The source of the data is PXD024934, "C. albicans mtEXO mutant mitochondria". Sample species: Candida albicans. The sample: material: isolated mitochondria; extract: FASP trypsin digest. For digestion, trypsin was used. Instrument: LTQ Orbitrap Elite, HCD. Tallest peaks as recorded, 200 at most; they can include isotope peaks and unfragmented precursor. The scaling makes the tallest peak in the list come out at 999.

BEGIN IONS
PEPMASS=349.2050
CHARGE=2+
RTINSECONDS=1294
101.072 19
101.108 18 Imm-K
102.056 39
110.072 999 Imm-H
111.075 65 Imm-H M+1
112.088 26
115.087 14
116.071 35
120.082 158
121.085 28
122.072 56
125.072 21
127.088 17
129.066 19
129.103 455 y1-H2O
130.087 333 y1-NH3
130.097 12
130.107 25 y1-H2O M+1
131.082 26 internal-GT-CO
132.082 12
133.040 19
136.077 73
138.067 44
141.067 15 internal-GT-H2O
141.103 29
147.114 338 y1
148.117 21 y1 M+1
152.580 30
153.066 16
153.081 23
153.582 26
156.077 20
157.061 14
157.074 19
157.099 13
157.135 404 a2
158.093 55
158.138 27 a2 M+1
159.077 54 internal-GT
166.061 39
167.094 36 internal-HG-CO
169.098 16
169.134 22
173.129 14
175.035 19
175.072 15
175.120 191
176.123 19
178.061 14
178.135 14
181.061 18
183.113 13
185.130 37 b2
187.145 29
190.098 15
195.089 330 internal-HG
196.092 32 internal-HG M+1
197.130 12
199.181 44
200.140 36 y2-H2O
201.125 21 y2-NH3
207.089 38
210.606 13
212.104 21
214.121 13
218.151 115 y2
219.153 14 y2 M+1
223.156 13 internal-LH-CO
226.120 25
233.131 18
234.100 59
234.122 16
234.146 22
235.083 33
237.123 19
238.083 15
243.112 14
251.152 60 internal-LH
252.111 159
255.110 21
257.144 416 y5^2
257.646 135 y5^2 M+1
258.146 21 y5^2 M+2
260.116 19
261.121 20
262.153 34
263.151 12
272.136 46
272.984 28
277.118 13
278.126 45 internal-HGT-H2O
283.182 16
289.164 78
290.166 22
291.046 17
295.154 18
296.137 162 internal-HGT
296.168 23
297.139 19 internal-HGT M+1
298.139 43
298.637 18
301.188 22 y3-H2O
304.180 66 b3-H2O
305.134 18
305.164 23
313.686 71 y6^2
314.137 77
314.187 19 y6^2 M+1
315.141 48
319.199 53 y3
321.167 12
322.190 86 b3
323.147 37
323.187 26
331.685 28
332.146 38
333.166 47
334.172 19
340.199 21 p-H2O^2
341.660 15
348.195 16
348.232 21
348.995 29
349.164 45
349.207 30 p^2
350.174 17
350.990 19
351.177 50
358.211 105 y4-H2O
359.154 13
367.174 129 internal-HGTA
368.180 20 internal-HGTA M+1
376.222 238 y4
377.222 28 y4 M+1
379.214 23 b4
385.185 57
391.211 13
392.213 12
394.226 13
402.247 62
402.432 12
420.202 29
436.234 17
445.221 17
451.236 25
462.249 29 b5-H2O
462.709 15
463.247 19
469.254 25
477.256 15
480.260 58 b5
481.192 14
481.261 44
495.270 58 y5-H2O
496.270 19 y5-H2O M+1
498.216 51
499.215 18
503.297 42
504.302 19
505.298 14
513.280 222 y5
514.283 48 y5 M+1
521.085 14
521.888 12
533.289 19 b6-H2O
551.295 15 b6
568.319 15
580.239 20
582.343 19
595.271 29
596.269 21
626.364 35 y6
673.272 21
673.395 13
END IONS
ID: ALHGTAK, probability 99%
Mods: none | Share of listed intensity explained: 62% | Bonds covered: 6 of 6 | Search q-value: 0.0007 | Source protein: Large ribosomal subunit protein eL29 (RPL29, A0A1D8PF57) | Protein's organism: Candida albicans | Precursor neutral mass: 696.395 Da